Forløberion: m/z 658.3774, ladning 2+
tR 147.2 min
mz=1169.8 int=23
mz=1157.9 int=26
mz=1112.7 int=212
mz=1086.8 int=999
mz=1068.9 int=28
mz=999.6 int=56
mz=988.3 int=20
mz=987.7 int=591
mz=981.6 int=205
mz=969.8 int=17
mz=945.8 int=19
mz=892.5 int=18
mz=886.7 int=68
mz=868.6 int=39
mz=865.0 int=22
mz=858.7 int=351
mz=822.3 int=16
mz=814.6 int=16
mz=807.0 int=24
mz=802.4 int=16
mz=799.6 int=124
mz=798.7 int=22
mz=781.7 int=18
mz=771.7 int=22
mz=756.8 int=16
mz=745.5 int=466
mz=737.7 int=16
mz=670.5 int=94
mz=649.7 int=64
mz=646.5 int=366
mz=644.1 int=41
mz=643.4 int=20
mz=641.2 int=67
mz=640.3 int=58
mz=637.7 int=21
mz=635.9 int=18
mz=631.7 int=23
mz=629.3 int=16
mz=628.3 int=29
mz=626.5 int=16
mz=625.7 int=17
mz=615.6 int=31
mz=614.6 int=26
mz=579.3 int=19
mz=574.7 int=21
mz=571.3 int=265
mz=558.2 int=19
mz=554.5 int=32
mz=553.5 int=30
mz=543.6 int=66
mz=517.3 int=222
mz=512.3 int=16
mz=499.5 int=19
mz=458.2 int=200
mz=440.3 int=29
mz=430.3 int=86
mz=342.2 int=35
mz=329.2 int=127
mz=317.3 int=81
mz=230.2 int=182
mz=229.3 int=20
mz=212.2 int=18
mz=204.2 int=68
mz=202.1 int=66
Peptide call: (cam)-TAVELVESLLGK (likely, 75%)
Measured neutral mass: 1314.740 Da
Peaks accounted for:
mz=1169.8 int=23 <b11>
mz=1157.9 int=26 <y11>
mz=1112.7 int=212 <b10>
mz=1086.8 int=999 <y10>
mz=1068.9 int=28 <?>
mz=999.6 int=56 <b9>
mz=988.3 int=20 <?>
mz=987.7 int=591 <y9>
mz=981.6 int=205 <b9-H2O>
mz=969.8 int=17 <?>
mz=945.8 int=19 <?>
mz=892.5 int=18 <?>
mz=886.7 int=68 <b8>
mz=868.6 int=39 <b8-H2O>
mz=865.0 int=22 <?>
mz=858.7 int=351 <y8>
mz=822.3 int=16 <?>
mz=814.6 int=16 <?>
mz=807.0 int=24 <?>
mz=802.4 int=16 <?>
mz=799.6 int=124 <b7>
mz=798.7 int=22 <?>
mz=781.7 int=18 <?>
mz=771.7 int=22 <?>
mz=756.8 int=16 <?>
mz=745.5 int=466 <y7>
mz=737.7 int=16 <?>
mz=670.5 int=94 <b6>
mz=649.7 int=64 <precursor-H2O²⁺>
mz=646.5 int=366 <y6>
mz=644.1 int=41 <?>
mz=643.4 int=20 <?>
mz=641.2 int=67 <?>
mz=640.3 int=58 <?>
mz=637.7 int=21 <?>
mz=635.9 int=18 <?>
mz=631.7 int=23 <?>
mz=629.3 int=16 <?>
mz=628.3 int=29 <?>
mz=626.5 int=16 <?>
mz=625.7 int=17 <?>
mz=615.6 int=31 <?>
mz=614.6 int=26 <?>
mz=579.3 int=19 <?>
mz=574.7 int=21 <?>
mz=571.3 int=265 <b5>
mz=558.2 int=19 <?>
mz=554.5 int=32 <?>
mz=553.5 int=30 <b5-H2O>
mz=543.6 int=66 <?>
mz=517.3 int=222 <y5>
mz=512.3 int=16 <?>
mz=499.5 int=19 <?>
mz=458.2 int=200 <b4>
mz=440.3 int=29 <b4-H2O>
mz=430.3 int=86 <a4 or y4>
mz=342.2 int=35 <?>
mz=329.2 int=127 <b3>
mz=317.3 int=81 <y3>
mz=230.2 int=182 <b2>
mz=229.3 int=20 <?>
mz=212.2 int=18 <?>
mz=204.2 int=68 <y2>
mz=202.1 int=66 <a2>

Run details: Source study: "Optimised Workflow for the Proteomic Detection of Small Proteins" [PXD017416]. Taxonomy: Bacillus subtilis subsp. subtilis str. 168. Experimental condition: strain: 168 trp+; material: cells; extract: Lys-C digest; method: LTQ Orbitrap Elite, CID. Fragmented using CID. Low-resolution MS/MS; allow 0.5 m/z on fragment masses.